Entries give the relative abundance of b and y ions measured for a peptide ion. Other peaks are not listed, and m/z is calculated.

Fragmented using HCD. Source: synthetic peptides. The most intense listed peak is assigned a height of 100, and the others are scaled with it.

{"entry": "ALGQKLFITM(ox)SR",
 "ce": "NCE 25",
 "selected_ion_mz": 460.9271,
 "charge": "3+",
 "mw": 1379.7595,
 "productMz": [185.128, 255.621, 262.151, 312.163, 409.186, 498.303, 506.286, 510.234, 570.316, 598.826, 611.388, 623.318, 655.368, 758.456, 770.387, 871.540, 883.471, 1011.566],
 "RelativeIntensity": [17, 5, 3, 3, 7, 1, 13, 33, 2, 100, 6, 17, 12, 13, 20, 1, 13, 3],
 "ion": ["b2", "y4^2", "y2", "y5^2", "y3", "b5", "y8^2", "y4", "y9^2", "y10^2", "b6", "y5", "y11^2", "b7", "y6", "b8", "y7", "y8"]}

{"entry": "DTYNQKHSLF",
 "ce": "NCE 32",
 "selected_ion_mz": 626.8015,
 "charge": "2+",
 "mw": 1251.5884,
 "productMz": [166.086, 217.082, 279.170, 437.233, 444.204, 487.720, 503.261, 518.764, 544.262, 569.288, 622.247, 631.356, 759.415, 873.458, 974.433, 1036.521],
 "RelativeIntensity": [36, 60, 31, 18, 39, 100, 57, 55, 29, 24, 17, 25, 21, 61, 22, 30],
 "ion": ["y1", "b2", "y2", "y7^2", "b7^2", "b8^2", "y4", "y8^2", "b9^2", "y9^2", "b5", "y5", "y6", "y7", "b8", "y8"]}

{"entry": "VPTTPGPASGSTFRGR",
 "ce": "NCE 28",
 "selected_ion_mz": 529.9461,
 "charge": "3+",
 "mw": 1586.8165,
 "productMz": [197.128, 298.176, 399.224, 518.270, 546.781, 595.307, 645.831, 696.355, 744.881],
 "RelativeIntensity": [7, 3, 5, 8, 7, 100, 22, 36, 12],
 "ion": ["b2", "b3", "b4", "y10^2", "y11^2", "y12^2", "y13^2", "y14^2", "y15^2"]}

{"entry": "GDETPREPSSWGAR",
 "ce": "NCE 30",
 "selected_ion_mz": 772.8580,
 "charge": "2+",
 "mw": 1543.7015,
 "productMz": [173.056, 175.119, 302.098, 303.178, 403.146, 571.789, 622.313, 656.300, 686.834, 760.374, 785.342, 889.416, 1242.539, 1299.560, 1370.597],
 "RelativeIntensity": [1, 10, 4, 1, 3, 8, 22, 2, 100, 14, 5, 5, 3, 1, 3],
 "ion": ["b2", "y1", "b3", "y3", "b4", "y10^2", "y11^2", "b6", "y12^2", "y7", "b7", "y8", "b11", "b12", "b13"]}

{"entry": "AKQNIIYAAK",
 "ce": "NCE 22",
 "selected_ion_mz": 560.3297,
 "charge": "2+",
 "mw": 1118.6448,
 "productMz": [147.113, 200.139, 218.150, 289.187, 328.198, 442.241, 451.758, 452.250, 460.764, 487.277, 524.811, 555.325, 565.334, 668.409, 678.419, 792.461, 831.472, 902.509, 920.520, 973.547],
 "RelativeIntensity": [15, 81, 12, 14, 20, 3, 10, 27, 9, 1, 37, 14, 30, 13, 9, 37, 5, 9, 100, 12],
 "ion": ["y1", "b2", "y2", "y3", "b3", "b4", "b8^2", "y4", "y8^2", "b9^2", "y9^2", "b5", "y5", "b6", "y6", "y7", "b7", "b8", "y8", "b9"]}

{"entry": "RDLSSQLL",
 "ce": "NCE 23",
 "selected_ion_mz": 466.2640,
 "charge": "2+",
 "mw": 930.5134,
 "productMz": [132.102, 245.186, 344.175, 385.219, 400.717, 472.251, 559.283, 687.342, 800.426],
 "RelativeIntensity": [18, 16, 9, 2, 8, 7, 5, 100, 35],
 "ion": ["y1", "y2", "b6^2", "b3", "b7^2", "b4", "b5", "b6", "b7"]}

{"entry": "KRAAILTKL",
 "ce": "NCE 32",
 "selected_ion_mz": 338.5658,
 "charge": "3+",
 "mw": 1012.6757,
 "productMz": [132.102, 214.142, 260.197, 270.684, 285.203, 356.240, 361.245, 427.278, 474.329, 540.362, 653.446, 754.493],
 "RelativeIntensity": [31, 9, 100, 6, 11, 9, 60, 60, 29, 49, 20, 6],
 "ion": ["y1", "b4^2", "y2", "b5^2", "b2", "b3", "y3", "b4", "y4", "b5", "b6", "b7"]}

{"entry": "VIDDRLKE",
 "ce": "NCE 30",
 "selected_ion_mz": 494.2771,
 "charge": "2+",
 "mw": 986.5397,
 "productMz": [148.060, 213.160, 276.155, 328.187, 330.687, 388.201, 389.239, 420.751, 444.743, 545.341, 599.315, 660.367, 712.399, 775.394, 840.494, 888.479],
 "RelativeIntensity": [25, 18, 23, 3, 3, 5, 4, 3, 26, 7, 3, 15, 3, 100, 6, 23],
 "ion": ["y1", "b2", "y2", "b3", "y5^2", "y6^2", "y3", "b7^2", "y7^2", "y4", "b5", "y5", "b6", "y6", "b7", "y7"]}

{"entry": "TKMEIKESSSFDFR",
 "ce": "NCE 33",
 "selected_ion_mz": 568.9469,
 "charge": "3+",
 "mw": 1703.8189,
 "productMz": [175.119, 230.150, 322.187, 361.190, 430.731, 437.214, 490.233, 551.762, 584.283, 603.317, 608.304, 671.315, 672.825, 692.327, 731.412, 738.345, 758.347, 802.393, 845.379, 860.455, 974.421, 1102.516, 1215.600],
 "RelativeIntensity": [11, 28, 100, 9, 2, 11, 6, 24, 13, 7, 18, 20, 7, 4, 1, 49, 19, 3, 40, 2, 39, 12, 4],
 "ion": ["y1", "b2", "y2", "b3", "b7^2", "y3", "b4", "y9^2", "y4", "b5", "y10^2", "y5", "y11^2", "b12^2", "b6", "y12^2", "y6", "y13^2", "y7", "b7", "y8", "y9", "y10"]}

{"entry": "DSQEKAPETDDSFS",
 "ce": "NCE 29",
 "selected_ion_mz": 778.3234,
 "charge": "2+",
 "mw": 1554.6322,
 "productMz": [106.050, 203.066, 253.118, 331.125, 340.150, 455.177, 460.167, 493.725, 551.238, 588.262, 608.752, 652.268, 659.299, 671.252, 756.352, 885.395, 897.347, 968.384, 986.443, 1096.479, 1101.469, 1216.496, 1225.522, 1303.528],
 "RelativeIntensity": [3, 16, 73, 14, 7, 2, 39, 5, 8, 19, 8, 18, 100, 5, 6, 27, 33, 13, 13, 8, 14, 12, 4, 21],
 "ion": ["y1", "b2", "y2", "b3", "y3", "y4", "b4", "b9^2", "b10^2", "b5", "b11^2", "b12^2", "b6", "y6", "b7", "b8", "y8", "y9", "b9", "y10", "b10", "b11", "y11", "b12"]}

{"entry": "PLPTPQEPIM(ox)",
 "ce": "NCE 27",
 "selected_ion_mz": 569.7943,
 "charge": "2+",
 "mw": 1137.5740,
 "productMz": [166.053, 211.144, 279.137, 308.197, 376.190, 409.245, 505.233, 634.356, 730.344, 763.398, 860.451, 928.444, 973.535],
 "RelativeIntensity": [100, 22, 14, 4, 64, 10, 8, 6, 20, 43, 5, 6, 37],
 "ion": ["y1", "b2", "y2", "b3", "y3", "b4", "y4", "b6", "y6", "b7", "b8", "y8", "b9"]}

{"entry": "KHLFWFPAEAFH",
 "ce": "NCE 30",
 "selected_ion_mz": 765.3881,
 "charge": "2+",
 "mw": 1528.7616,
 "productMz": [156.077, 266.161, 303.145, 374.182, 379.245, 503.225, 514.279, 526.314, 574.262, 578.801, 614.319, 671.315, 687.853, 701.341, 712.393, 818.383, 859.461, 1004.462, 1027.551, 1151.531, 1156.594, 1227.631, 1264.615, 1374.699],
 "RelativeIntensity": [100, 30, 28, 17, 26, 8, 2, 16, 4, 5, 7, 60, 2, 38, 14, 28, 20, 19, 3, 30, 5, 10, 19, 12],
 "ion": ["y1", "b2", "y2", "y3", "b3", "y4", "b8^2", "b4", "y5", "b9^2", "b10^2", "y6", "b11^2", "y11^2", "b5", "y7", "b6", "y8", "b8", "y9", "b9", "b10", "y10", "b11"]}

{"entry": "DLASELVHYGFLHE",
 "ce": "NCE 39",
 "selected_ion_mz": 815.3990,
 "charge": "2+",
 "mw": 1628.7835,
 "productMz": [148.060, 229.118, 285.119, 300.155, 387.187, 398.203, 451.711, 516.230, 545.272, 602.293, 629.314, 701.344, 728.383, 765.357, 865.441, 902.416, 1001.484, 1028.505, 1085.526, 1114.568, 1232.595, 1243.611, 1330.643, 1345.679, 1401.680],
 "RelativeIntensity": [2, 89, 100, 36, 9, 14, 7, 12, 6, 24, 10, 3, 5, 23, 8, 25, 9, 4, 7, 4, 4, 2, 4, 1, 2],
 "ion": ["y1", "b2", "y2", "b3", "b4", "y3", "y7^2", "b5", "y4", "y5", "b6", "y12^2", "b7", "y6", "b8", "y7", "y8", "b9", "b10", "y9", "b11", "y10", "y11", "b12", "y12"]}